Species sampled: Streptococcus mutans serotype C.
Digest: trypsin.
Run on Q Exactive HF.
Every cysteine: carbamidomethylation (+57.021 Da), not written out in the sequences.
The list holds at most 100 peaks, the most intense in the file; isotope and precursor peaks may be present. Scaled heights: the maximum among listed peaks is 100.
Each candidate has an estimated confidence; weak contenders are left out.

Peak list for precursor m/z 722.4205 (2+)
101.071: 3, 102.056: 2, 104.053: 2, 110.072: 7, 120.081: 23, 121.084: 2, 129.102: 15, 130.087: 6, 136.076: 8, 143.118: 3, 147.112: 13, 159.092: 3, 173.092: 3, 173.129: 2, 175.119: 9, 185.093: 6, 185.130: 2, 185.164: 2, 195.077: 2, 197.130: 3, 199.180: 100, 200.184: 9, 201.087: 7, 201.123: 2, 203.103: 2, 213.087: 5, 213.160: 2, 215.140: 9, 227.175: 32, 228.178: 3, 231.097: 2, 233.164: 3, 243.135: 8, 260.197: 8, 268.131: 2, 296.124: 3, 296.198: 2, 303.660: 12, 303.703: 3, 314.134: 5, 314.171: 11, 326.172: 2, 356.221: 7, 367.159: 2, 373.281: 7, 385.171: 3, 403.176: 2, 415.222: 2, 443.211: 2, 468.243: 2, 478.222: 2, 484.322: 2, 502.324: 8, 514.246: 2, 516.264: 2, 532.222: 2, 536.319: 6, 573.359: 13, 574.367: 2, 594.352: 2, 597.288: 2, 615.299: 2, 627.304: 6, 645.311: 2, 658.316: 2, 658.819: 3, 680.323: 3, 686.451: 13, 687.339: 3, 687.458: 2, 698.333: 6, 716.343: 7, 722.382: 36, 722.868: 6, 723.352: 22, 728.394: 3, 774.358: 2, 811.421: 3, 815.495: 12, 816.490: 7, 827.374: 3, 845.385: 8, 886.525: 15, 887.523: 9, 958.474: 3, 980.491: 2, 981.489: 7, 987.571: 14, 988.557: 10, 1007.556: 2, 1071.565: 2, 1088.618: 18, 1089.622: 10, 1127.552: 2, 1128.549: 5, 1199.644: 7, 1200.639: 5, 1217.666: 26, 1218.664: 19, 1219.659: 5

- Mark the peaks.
  102.06 (immonium E); 129.10 (y1-H2O); 130.09 (y1-NH3); 147.11 (y1); 173.09 (int(TA)); 185.09 (int(TT-H2O)); 185.13 (int(LA)); 199.18 (a2); 200.18 (a2 13C); 201.09 (int(AE)); 203.10 (int(TT)); 213.09 (int(ET-H2O)); 215.14 (int(IE-CO)); 227.18 (b2); 228.18 (b2 13C); 231.10 (int(ET)); 243.14 (int(IE)); 260.20 (y2); 314.17 (int(AEL)); 356.22 (b3); 373.28 (y3); 415.22 (int(TAEL)); 443.21 (int(ELAE)); 502.32 (y4); 573.36 (y5); 574.37 (y5 13C); 686.45 (y6); 687.46 (y6 13C); 815.50 (y7); 886.53 (y8); 887.52 (y8 13C); 987.57 (y9); 1071.57 (b10); 1088.62 (y10); 1089.62 (y10 13C); 1199.64 (y11-H2O); 1200.64 (y11-H2O 13C); 1217.67 (y11); 1218.66 (y11 13C); 1219.66 (y11 13C2)

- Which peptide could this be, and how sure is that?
  1. LIETTAELAEIIK (99%)

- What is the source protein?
  Ribosomal RNA small subunit methyltransferase H (rsmH, Q8DVM7), residues 180 to 192.